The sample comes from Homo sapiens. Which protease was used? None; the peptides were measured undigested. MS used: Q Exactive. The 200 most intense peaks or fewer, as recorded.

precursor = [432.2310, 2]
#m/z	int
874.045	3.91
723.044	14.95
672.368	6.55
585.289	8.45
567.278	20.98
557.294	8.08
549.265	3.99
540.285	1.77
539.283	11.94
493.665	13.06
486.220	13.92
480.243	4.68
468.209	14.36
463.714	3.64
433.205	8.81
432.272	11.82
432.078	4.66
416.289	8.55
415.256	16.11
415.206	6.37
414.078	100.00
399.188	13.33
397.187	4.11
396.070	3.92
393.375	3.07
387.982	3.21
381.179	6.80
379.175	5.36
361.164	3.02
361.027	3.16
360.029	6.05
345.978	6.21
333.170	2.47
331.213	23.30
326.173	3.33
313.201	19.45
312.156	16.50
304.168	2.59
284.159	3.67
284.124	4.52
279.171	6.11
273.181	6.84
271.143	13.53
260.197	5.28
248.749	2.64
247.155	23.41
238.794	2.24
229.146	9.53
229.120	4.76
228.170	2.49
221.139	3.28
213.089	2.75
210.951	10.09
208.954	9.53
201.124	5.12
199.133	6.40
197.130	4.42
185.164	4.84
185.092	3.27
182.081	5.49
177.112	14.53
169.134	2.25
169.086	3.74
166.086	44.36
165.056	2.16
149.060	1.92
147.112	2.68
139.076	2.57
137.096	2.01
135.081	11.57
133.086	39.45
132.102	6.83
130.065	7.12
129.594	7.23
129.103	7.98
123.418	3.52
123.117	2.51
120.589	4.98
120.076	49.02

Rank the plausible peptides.
SPVDSVLF
Probability correct: 0.99

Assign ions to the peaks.
y1	166.086
b2	185.092
y2	279.171
b3	284.159
b4-H2O	381.179
b4	399.188
b5-H2O	468.209
b5	486.220
a6	557.294
b6-H2O	567.278
b6	585.289

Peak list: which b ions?
b2, b3, b4, b5 and b6.